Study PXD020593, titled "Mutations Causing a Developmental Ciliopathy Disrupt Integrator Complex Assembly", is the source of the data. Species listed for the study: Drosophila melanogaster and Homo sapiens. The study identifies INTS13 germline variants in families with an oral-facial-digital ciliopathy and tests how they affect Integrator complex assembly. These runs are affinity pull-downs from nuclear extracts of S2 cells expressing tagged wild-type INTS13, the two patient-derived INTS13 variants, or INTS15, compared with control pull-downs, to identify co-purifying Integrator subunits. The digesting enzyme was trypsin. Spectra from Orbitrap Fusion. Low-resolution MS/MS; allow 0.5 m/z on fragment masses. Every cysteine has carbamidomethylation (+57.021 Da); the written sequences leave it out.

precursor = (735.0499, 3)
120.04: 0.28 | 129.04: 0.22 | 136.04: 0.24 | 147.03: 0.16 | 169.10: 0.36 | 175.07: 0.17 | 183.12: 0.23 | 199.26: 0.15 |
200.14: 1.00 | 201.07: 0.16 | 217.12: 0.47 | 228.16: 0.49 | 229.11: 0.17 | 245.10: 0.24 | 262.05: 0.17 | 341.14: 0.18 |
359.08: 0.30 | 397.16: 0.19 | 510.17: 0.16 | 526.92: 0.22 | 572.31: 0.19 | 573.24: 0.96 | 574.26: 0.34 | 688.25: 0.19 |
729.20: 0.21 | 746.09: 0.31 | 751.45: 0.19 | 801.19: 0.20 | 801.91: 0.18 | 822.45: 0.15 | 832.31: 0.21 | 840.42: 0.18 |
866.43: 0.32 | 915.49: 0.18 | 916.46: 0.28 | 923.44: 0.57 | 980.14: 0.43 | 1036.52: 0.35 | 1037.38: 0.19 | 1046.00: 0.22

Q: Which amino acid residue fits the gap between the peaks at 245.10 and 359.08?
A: The residue mass of asparagine (N) is 114.04, which matches the gap of 113.98.

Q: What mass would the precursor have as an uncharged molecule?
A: From (m/z − 1.00728) × 3 we get 2202.128 Da.

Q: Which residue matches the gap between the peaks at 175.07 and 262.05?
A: With a residue mass of 87.03, serine (S) matches the gap of 86.98.

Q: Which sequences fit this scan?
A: IMNLLQYFQHNLDPTISR
Match confidence: 99%

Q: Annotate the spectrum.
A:
y5 573.24
y15++ 923.44
a2 217.12
y16++ 980.14
y5 isotope 574.26
y14++ 866.43
y12++ 746.09
b3 359.08
F immonium 120.04
Y immonium 136.04
b2 245.10
y9++ 526.92
y17++ 1046.00
parent-H2O+++ 729.20
y6 688.25
b3-H2O 341.14
y8 915.49
y1 175.07
y2 262.05

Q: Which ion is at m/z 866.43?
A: m/z 866.43 is y14++: the last 14 residues (LQYFQHNLDPTISR), charge 2+.

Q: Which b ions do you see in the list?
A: b2 and b3.

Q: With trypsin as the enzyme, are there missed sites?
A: Zero missed sites.